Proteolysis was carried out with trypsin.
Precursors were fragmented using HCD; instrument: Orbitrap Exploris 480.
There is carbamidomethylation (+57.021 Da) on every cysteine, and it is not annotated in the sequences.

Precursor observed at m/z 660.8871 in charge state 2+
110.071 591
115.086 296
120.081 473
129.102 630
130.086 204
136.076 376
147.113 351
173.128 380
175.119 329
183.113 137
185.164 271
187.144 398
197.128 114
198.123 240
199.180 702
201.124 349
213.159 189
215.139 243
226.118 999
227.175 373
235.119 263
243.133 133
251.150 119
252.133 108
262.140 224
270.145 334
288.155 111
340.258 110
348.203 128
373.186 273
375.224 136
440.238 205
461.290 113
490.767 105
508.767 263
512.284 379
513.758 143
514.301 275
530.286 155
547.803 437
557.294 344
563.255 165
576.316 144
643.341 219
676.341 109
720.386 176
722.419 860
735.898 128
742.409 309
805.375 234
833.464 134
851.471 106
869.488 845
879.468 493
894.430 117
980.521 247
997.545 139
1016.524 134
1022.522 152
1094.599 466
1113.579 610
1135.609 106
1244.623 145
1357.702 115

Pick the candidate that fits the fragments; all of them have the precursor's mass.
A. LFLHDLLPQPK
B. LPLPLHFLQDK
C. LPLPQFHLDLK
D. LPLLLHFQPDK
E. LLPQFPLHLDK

The answer is LLPQFPLHLDK, option E. The matched b and y ions number 1 for A, 3 for B, 4 for C, 3 for D and 10 for E.

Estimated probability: 99%
Interpreted peaks:
- imm H, 110.071
- imm F, 120.081
- y1-H2O, 129.102
- y1-NH3, 130.086
- y1, 147.113
- a2, 199.180
- b2, 227.175
- y2, 262.140
- internal-PLH, 348.203
- internal-PQF, 373.186
- y3, 375.224
- internal-PLHL, 461.290
- y8-NH3^2+, 490.767
- y4, 512.284
- y9^2+, 547.803
- internal-PLHLD, 576.316
- internal-PQFPLH, 720.386
- y6, 722.419
- y7-H2O, 851.471
- y7, 869.488
- y8-NH3, 980.521
- y8, 997.545
- y9, 1094.599